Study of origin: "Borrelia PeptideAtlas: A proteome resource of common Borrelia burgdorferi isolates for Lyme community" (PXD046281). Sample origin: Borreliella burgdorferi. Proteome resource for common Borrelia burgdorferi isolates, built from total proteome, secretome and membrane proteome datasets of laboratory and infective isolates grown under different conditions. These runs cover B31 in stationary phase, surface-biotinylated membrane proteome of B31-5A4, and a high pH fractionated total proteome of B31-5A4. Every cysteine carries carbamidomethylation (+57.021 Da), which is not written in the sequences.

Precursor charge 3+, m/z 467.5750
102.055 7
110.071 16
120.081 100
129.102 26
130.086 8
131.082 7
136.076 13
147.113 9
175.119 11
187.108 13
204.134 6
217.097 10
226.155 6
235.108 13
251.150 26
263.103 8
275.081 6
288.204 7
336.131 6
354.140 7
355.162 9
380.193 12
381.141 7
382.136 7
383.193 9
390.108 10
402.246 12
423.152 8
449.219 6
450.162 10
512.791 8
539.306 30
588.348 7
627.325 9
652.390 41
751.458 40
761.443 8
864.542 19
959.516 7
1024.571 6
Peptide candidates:
#1 FDNCLVLHNIR: firm, 99%
Calculated monoisotopic mass: 1399.7031 Da | Precursor mass error: +0.1 ppm | Share of listed intensity explained: 64% | Cleavages seen: 10 of 10 | Neutral mass: 1399.703 Da
Assignments:
102.055 7 unassigned
110.071 16 imm. H
120.081 100 imm. F
129.102 26 unassigned
130.086 8 unassigned
131.082 7 unassigned
136.076 13 unassigned
147.113 9 unassigned
175.119 11 y1
187.108 13 unassigned
204.134 6 unassigned
217.097 10 unassigned
226.155 6 unassigned
235.108 13 a2
251.150 26 internal LH
263.103 8 b2
275.081 6 internal NC
288.204 7 y2
336.131 6 unassigned
354.140 7 unassigned
355.162 9 unassigned
380.193 12 unassigned
381.141 7 unassigned
382.136 7 unassigned
383.193 9 unassigned
390.108 10 internal DNC
402.246 12 y3
423.152 8 unassigned
449.219 6 unassigned
450.162 10 unassigned
512.791 8 y8²⁺
539.306 30 y4
588.348 7 unassigned
627.325 9 y10²⁺
652.390 41 y5
751.458 40 y6
761.443 8 unassigned
864.542 19 y7
959.516 7 unassigned
1024.571 6 y8